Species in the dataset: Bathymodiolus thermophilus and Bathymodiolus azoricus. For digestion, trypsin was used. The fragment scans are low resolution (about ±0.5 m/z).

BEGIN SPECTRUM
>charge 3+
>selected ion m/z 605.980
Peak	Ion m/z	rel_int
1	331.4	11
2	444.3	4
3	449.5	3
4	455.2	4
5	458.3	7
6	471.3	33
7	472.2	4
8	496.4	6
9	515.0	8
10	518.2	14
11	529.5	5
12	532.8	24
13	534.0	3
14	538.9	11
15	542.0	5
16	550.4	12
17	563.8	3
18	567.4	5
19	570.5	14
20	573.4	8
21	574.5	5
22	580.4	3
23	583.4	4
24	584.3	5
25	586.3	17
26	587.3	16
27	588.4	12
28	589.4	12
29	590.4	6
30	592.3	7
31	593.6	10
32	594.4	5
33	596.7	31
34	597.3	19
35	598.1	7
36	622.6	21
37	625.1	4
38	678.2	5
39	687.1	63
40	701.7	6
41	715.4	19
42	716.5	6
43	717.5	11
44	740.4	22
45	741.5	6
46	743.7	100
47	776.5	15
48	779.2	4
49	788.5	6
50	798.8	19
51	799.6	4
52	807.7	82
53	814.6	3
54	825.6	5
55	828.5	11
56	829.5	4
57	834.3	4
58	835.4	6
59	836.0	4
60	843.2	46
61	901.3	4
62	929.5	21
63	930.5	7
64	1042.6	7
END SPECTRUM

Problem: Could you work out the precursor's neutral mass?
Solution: Evaluating 3 × (m/z − 1.00728) gives 1814.918 Da.

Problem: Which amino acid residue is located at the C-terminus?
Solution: It is lysine (K).

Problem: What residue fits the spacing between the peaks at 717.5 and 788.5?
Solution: Gap: 71.0 | Match: alanine (A) | Residue mass: 71.0

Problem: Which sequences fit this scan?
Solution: MAQIEADRLAQEEALK - almost certain

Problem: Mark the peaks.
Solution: 331.4 y3; 589.4 y5; 717.5 y6; 788.5 y7; 529.5 y9^2; 622.6 y11^2; 687.1 y12^2; 807.7 y14^2; 538.9 y14^3; 843.2 y15^2; 444.3 b4; 573.4 b5; 515.0 b9^2; 550.4 b10^2; 743.7 y13^2 or b13^2